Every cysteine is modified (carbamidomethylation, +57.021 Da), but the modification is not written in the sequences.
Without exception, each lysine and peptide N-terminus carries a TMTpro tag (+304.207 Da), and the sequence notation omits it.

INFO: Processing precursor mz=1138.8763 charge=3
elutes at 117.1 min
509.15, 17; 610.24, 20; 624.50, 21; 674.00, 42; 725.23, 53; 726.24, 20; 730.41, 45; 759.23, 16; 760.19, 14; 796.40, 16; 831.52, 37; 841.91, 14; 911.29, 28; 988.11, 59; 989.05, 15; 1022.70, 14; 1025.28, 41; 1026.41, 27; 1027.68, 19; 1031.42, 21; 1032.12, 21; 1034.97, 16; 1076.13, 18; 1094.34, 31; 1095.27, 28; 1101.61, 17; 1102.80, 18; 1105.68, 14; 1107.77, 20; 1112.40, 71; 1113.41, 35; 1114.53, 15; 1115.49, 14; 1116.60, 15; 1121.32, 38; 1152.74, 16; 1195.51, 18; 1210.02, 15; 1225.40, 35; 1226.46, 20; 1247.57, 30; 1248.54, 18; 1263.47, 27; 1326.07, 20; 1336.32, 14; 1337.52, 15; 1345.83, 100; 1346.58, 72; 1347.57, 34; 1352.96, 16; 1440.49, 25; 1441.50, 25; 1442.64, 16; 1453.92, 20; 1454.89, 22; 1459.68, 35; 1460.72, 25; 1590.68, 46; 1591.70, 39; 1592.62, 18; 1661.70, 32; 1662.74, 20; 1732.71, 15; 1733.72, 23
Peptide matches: {"IEDEIDDIVLMAANQSQLSNWDTCSSR": "99%"}
Elemental formula: C136[13C]7H229N37[15N]2O53S2
Precursor error: +0.9 ppm
Matched intensity: 66%
Annotation: [(509.15, "y4"), (610.24, "y5"), (725.23, "y6"), (911.29, "y7"), (1025.28, "y8"), (1112.40, "y9"), (1225.40, "y10"), (1440.49, "y12"), (841.91, "y14 2+"), (1034.97, "y18 2+"), (1247.57, "b8"), (1346.58, "b9"), (1459.68, "b10"), (730.41, "b10 2+"), (1590.68, "b11"), (1661.70, "b12"), (831.52, "b12 2+"), (1732.71, "b13"), (988.11, "b15 2+"), (1031.42, "b16 2+"), (1195.51, "b19 2+"), (1345.83, "b21 2+"), (1453.92, "b23 2+"), (1094.34, "y9-H2O"), (726.24, "y6 M+1"), (1026.41, "y8 M+1"), (1113.41, "y9 M+1"), (1226.46, "y10 M+1"), (1248.54, "b8 M+1"), (1347.57, "b9 M+1"), (1441.50, "y12 M+1"), (1460.72, "b10 M+1"), (1591.70, "b11 M+1"), (1662.74, "b12 M+1")]

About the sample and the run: Sample organism: Homo sapiens. The sample: material: retina (macular punch inferior to fovea); mixed in multiplex: post-mortem interval 12 h and 18 h, 7 donors; fraction: high pH fraction 24% acetonitrile. Digestion: trypsin. The fragmentation method was CID, and the measurements were made on Orbitrap Eclipse. Fragment m/z values are accurate only to about 0.5.